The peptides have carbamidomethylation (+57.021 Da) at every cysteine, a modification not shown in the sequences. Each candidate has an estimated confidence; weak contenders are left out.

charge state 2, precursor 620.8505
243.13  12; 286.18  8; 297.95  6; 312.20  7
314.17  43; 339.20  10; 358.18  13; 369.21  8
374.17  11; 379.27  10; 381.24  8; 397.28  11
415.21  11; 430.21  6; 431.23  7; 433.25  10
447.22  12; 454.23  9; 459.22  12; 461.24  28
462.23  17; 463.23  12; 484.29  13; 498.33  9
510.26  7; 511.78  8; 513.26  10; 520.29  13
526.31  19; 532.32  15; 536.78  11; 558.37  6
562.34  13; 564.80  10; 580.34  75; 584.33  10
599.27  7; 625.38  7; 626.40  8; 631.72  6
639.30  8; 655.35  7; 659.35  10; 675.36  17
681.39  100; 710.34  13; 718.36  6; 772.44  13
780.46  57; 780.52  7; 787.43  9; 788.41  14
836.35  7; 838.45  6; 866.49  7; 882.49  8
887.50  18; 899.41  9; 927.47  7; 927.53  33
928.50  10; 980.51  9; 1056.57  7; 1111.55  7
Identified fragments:
580.34	y5
681.39	y6
780.46	y7
927.53	y8
1056.57	y9
314.17	b3
461.24	b4
562.34	y5-18
286.18	a3
433.25	a4
Suggested sequence: ALEFVTPLTLH, 99%
PTMs: none
Molecular formula: C59H93N13O16
Precursor mass error: +0.1 ppm
Share of listed intensity explained: 41%
Residues the ladder does not order: A1-L2, P7-H11

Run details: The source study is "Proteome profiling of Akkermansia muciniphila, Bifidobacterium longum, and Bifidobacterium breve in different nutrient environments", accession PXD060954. The specimen is from Akkermansia muciniphila ATCC BAA-835. Recorded for this sample: strain: ATCC BAA-835; treatment: monoculture; medium: BHI base medium; material: cell pellet; time: 24 h. Proteolytic enzyme: trypsin. Instrument | timsTOF Pro.